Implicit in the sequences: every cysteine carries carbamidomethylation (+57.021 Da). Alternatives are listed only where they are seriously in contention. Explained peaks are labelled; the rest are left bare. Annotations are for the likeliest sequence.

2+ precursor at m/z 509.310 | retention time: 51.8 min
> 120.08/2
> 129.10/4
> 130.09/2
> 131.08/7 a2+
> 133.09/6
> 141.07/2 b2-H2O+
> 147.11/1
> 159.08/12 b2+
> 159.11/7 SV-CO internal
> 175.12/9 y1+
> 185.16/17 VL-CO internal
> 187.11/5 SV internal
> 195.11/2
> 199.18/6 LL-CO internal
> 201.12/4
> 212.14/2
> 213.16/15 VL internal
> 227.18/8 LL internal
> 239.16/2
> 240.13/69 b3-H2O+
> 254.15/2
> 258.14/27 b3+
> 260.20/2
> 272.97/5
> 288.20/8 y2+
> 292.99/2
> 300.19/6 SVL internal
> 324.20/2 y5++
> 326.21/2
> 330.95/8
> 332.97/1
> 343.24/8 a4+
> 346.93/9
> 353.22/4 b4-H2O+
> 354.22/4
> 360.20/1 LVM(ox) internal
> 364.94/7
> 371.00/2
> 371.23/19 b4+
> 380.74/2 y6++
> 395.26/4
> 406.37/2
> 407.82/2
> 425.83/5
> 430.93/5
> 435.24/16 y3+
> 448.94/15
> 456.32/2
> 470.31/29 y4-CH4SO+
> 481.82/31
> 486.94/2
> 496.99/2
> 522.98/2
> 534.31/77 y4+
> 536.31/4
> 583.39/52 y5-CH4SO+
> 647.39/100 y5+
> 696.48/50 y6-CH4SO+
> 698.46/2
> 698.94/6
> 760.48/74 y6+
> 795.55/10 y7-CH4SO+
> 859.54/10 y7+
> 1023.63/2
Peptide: ASVLLVM(ox)LR
Est. probability: 99%
Modifications: oxidation on M7 | Formula: C45H84N12O12S | Monoisotopic mass: 1016.6052 Da | Explained intensity: 81% | Bond coverage: 7 of 8 | Residues whose order the peaks leave open: A1-S2

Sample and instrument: Origin (species): Homo sapiens. Digest: trypsin. Fragmentation was done with HCD.